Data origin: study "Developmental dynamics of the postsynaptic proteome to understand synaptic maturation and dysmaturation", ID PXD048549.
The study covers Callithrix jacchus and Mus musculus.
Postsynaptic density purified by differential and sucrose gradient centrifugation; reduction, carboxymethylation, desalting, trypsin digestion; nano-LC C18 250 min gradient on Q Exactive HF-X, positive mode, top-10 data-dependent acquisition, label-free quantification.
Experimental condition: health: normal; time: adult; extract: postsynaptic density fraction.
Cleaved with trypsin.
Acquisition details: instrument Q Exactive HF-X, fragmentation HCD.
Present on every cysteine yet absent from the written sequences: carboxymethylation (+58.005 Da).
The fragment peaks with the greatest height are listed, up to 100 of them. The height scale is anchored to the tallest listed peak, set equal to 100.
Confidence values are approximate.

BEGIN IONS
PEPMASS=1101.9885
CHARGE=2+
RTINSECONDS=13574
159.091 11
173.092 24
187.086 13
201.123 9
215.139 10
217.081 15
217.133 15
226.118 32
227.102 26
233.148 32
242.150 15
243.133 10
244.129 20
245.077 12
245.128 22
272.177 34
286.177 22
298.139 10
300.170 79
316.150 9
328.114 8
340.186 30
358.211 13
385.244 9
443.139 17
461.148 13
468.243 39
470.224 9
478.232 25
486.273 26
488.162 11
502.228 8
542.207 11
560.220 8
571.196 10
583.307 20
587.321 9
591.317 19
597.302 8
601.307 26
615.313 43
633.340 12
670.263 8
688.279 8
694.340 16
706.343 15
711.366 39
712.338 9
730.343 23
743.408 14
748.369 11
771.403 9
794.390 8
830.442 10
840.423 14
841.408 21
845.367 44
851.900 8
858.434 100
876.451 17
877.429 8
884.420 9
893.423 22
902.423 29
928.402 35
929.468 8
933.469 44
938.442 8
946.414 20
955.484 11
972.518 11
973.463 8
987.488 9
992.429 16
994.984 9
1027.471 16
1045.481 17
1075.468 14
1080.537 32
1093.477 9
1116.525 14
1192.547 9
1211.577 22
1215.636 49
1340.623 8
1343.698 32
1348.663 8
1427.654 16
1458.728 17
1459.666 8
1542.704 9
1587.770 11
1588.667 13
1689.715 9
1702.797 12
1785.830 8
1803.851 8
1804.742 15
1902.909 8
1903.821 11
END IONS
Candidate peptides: {"LWVDTCSEMFGGLDICAVK": 0.99}
Elemental formula: C96H147N21O32S3
Bonds covered: 13 of 18
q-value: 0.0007
Protein's organism: Callithrix jacchus
Measured neutral mass: 2201.962 Da
Order taken from the database: L1-W2, G12-L13, C16-K19
Annotated peaks: 478.23 -> y4, 591.32 -> y5, 706.34 -> y6, 876.45 -> y8, 933.47 -> y9, 1080.54 -> y10, 1211.58 -> y11, 1340.62 -> y12, 1427.65 -> y13, 1588.67 -> y14, 1689.72 -> y15, 845.37 -> y15++, 1804.74 -> y16, 1903.82 -> y17, 300.17 -> b2, 615.31 -> b5, 858.43 -> y8-H2O, 597.30 -> b5-H2O, 272.18 -> a2, 587.32 -> a5, 1093.48 -> prec-NH3++, 298.14 -> internal VDT-H2O, 316.15 -> internal VDT, 502.23 -> internal WVDT, 159.09 -> immonium W